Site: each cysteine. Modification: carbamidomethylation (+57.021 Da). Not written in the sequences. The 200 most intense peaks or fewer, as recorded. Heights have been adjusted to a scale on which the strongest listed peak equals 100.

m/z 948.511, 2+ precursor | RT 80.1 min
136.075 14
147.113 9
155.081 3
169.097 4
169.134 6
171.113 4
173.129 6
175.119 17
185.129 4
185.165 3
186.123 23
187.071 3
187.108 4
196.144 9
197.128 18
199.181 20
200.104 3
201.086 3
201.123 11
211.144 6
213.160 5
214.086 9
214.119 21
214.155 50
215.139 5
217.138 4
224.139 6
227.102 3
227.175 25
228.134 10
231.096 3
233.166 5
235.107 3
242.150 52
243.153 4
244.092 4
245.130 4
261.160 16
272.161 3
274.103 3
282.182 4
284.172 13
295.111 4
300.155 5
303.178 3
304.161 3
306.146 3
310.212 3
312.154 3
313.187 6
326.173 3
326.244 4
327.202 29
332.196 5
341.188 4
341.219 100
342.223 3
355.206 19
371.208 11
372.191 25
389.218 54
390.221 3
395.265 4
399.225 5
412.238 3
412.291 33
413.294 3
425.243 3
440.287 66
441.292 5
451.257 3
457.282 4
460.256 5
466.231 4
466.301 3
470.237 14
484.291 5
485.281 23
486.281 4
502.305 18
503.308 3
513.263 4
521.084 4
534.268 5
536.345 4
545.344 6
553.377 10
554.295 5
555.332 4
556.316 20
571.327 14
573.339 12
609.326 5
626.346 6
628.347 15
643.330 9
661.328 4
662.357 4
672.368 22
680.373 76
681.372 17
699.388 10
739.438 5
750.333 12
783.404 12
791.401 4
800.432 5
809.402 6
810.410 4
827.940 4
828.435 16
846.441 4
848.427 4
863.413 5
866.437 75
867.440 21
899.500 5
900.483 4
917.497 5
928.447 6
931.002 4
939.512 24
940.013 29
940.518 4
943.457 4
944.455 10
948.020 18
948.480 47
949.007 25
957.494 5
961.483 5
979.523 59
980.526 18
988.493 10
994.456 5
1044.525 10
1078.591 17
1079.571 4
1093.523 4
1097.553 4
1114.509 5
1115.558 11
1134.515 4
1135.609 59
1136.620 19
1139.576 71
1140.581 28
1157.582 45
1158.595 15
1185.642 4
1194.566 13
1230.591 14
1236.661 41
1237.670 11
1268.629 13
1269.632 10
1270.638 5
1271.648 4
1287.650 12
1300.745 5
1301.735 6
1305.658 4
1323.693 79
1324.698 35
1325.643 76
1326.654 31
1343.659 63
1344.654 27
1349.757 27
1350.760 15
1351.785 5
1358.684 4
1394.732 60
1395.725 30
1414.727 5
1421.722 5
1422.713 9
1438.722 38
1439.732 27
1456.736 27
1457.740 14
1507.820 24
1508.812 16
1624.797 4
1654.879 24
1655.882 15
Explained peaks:
y1: 147.113
internal-IG: 171.113
internal-LA: 185.129
internal-VI-28: 185.165
internal-GE: 187.071
internal-PL: 211.144
internal-VI: 213.160
a2: 214.155
b2-18: 224.139
internal-EP: 227.102
internal-IF-28: 233.166
b2: 242.150
b2 iso1: 243.153
internal-IF: 261.160
internal-LAS: 272.161
y2: 284.172
internal-IGE: 300.155
internal-PLD: 326.173
internal-GVIG: 327.202
internal-FLA: 332.196
y3: 355.206
b3-18: 371.208
b3-17: 372.191
b3: 389.218
b3 iso1: 390.221
internal-VIGE: 399.225
y4: 470.237
b4-18: 484.291
b4-17: 485.281
b4-17 iso1: 486.281
b4: 502.305
b4 iso1: 503.308
internal-PLDAH: 534.268
a5: 545.344
b5-18: 555.332
b5-17: 556.316
b5: 573.339
y13^2: 662.357
y6: 680.373
y6 iso1: 681.372
y7-18: 791.401
b8-18: 800.432
y16^2: 827.940
y8-18: 848.427
y8: 866.437
y8 iso1: 867.440
b9-18: 899.500
b9-17: 900.483
precursor-18^2: 939.512
precursor-18^2 iso1: 940.013
precursor-18^2 iso2: 940.518
y9: 979.523
y9 iso1: 980.526
y10: 1078.591
y11: 1135.609
y11 iso1: 1136.620
y12: 1236.661
y12 iso1: 1237.670
y13: 1323.693
y13 iso1: 1324.698
y14: 1394.732
y14 iso1: 1395.725
y15: 1507.820
y15 iso1: 1508.812
y16: 1654.879
y16 iso1: 1655.882
Suggested sequence: QIFLASTGVIGEPLDAHK
Reliability: confident, 99%
PTMs: none | Chemical formula: C86H138N22O26 | Matched intensity: 46% | Bond coverage: 14 of 17 | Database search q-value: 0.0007 | Source protein: Arginine biosynthesis bifunctional protein ArgJ (argJ, A0ABX6EEW3)

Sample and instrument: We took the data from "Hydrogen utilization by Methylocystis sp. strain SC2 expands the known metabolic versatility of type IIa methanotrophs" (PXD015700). The biological material was derived from Methylocystis hydrogenophila. The protease here was trypsin. Mass spectrometer: Q Exactive.